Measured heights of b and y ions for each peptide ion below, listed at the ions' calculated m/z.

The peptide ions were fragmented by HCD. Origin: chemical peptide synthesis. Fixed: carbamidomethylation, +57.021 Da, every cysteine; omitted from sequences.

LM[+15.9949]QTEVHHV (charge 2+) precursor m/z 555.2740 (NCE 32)
picco 255.145: 75 "y2"
picco 261.127: 54 "b2"
picco 389.185: 16 "b3"
picco 392.204: 67 "y3"
picco 428.205: 10 "b7^2"
picco 491.272: 27 "y4"
picco 498.732: 50 "y8^2"
picco 620.315: 33 "y5"
picco 721.363: 79 "y6"
picco 849.421: 100 "y7"

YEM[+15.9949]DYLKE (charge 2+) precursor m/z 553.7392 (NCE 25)
picco 148.060: 34 "y1"
picco 276.155: 61 "y2"
picco 293.113: 73 "b2"
picco 389.239: 16 "y3"
picco 407.686: 9 "y6^2"
picco 440.149: 15 "b3"
picco 472.207: 11 "y7^2"
picco 480.213: 6 "b7^2"
picco 552.303: 14 "y4"
picco 555.176: 18 "b4"
picco 667.330: 28 "y5"
picco 718.239: 23 "b5"
picco 814.365: 100 "y6"
picco 831.323: 33 "b6"
picco 943.408: 39 "y7"
picco 959.418: 6 "b7"

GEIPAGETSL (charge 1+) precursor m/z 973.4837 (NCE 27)
picco 187.071: 2 "b2"
picco 219.134: 1 "y2"
picco 300.155: 4 "b3"
picco 320.182: 2 "y3"
picco 397.208: 2 "b4"
picco 468.245: 3 "b5"
picco 506.246: 3 "y5"
picco 654.309: 10 "b7"
picco 674.336: 100 "y7"
picco 755.357: 7 "b8"
picco 787.420: 9 "y8"
picco 842.389: 5 "b9"

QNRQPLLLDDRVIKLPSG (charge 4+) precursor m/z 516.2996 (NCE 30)
picco 163.071: 2 "y2"
picco 200.109: 2 "b3^2"
picco 260.124: 99 "y3"
picco 264.138: 18 "b4^2"
picco 312.664: 20 "b5^2"
picco 369.206: 12 "b6^2"
picco 373.208: 11 "y4"
picco 399.210: 19 "b3"
picco 425.748: 6 "b7^2"
picco 435.282: 9 "y8^2"
picco 492.795: 61 "y9^2"
picco 501.303: 4 "y5"
picco 512.643: 11 "y14^3"
picco 527.268: 39 "b4"
picco 550.309: 21 "y10^2"
picco 606.851: 62 "y11^2"
picco 607.363: 42 "y16^3"
picco 645.378: 13 "y17^3"
picco 663.393: 100 "y12^2"
picco 675.368: 2 "b11^2"
picco 719.935: 14 "y13^2"
picco 737.405: 9 "b6"
picco 768.461: 7 "y14^2"

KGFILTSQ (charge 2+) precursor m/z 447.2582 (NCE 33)
picco 147.076: 100 "y1"
picco 186.124: 2 "b2"
picco 234.108: 70 "y2"
picco 330.708: 1 "b6^2"
picco 333.192: 9 "b3"
picco 335.156: 9 "y3"
picco 446.276: 40 "b4"
picco 448.240: 3 "y4"
picco 559.360: 27 "b5"
picco 660.408: 14 "b6"
picco 747.440: 9 "b7"

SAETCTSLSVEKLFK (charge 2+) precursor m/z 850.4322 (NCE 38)
picco 147.113: 30 "y1"
picco 159.076: 100 "b2"
picco 288.119: 46 "b3"
picco 294.181: 43 "y2"
picco 389.167: 22 "b4"
picco 407.265: 21 "y3"
picco 535.360: 35 "y4"
picco 664.403: 25 "y5"
picco 763.471: 11 "y6"
picco 850.503: 50 "y7"
picco 963.587: 17 "y8"
picco 1050.619: 29 "y9"
picco 1151.667: 31 "y10"
picco 1311.698: 17 "y11"
picco 1412.745: 10 "y12"

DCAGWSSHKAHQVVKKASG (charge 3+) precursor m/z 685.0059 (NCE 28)
picco 163.071: 6 "y2"
picco 234.108: 6 "y3"
picco 276.065: 44 "b2"
picco 347.102: 15 "b3"
picco 362.203: 12 "y4"
picco 404.123: 15 "b4"
picco 477.280: 12 "y9^2"
picco 490.298: 8 "y5"
picco 512.799: 7 "y10^2"
picco 576.846: 6 "y11^2"
picco 589.367: 10 "y6"
picco 619.262: 24 "b11^2"
picco 645.375: 12 "y12^2"
picco 683.291: 22 "b12^2"
picco 688.435: 12 "y7"
picco 688.891: 29 "y13^2"
picco 732.408: 88 "y14^2"
picco 782.360: 10 "b14^2"
picco 816.494: 10 "y8"
picco 825.447: 38 "y15^2"
picco 846.407: 6 "b15^2"
picco 853.958: 94 "y16^2"
picco 889.476: 100 "y17^2"
picco 910.455: 7 "b16^2"
picco 945.973: 7 "b17^2"

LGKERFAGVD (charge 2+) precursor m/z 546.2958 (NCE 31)
picco 134.045: 17 "y1"
picco 171.113: 9 "b2"
picco 233.113: 13 "y2"
picco 290.135: 3 "y3"
picco 299.208: 7 "b3"
picco 361.172: 2 "y4"
picco 366.214: 1 "b6^2"
picco 397.196: 4 "y7^2"
picco 401.732: 14 "b7^2"
picco 428.250: 5 "b4"
picco 430.243: 34 "b8^2"
picco 461.243: 42 "y8^2"
picco 479.777: 100 "b9^2"
picco 489.754: 68 "y9^2"
picco 584.352: 7 "b5"
picco 664.341: 14 "y6"
picco 731.420: 6 "b6"
picco 793.384: 52 "y7"
picco 802.457: 20 "b7"
picco 859.478: 40 "b8"
picco 921.479: 10 "y8"
picco 958.547: 12 "b9"
picco 978.500: 29 "y9"

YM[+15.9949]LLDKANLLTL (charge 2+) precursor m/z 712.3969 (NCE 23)
picco 233.150: 100 "y2"
picco 311.106: 39 "b2"
picco 346.234: 14 "y3"
picco 424.190: 20 "b3"
picco 483.242: 4 "b8^2"
picco 537.274: 9 "b4"
picco 539.784: 51 "b9^2"
picco 596.326: 44 "b10^2"
picco 646.850: 84 "b11^2"
picco 652.301: 11 "b5"
picco 887.520: 13 "y8"
picco 965.476: 13 "b8"
picco 1000.604: 7 "y9"
picco 1078.560: 30 "b9"
picco 1113.688: 29 "y10"
picco 1191.644: 62 "b10"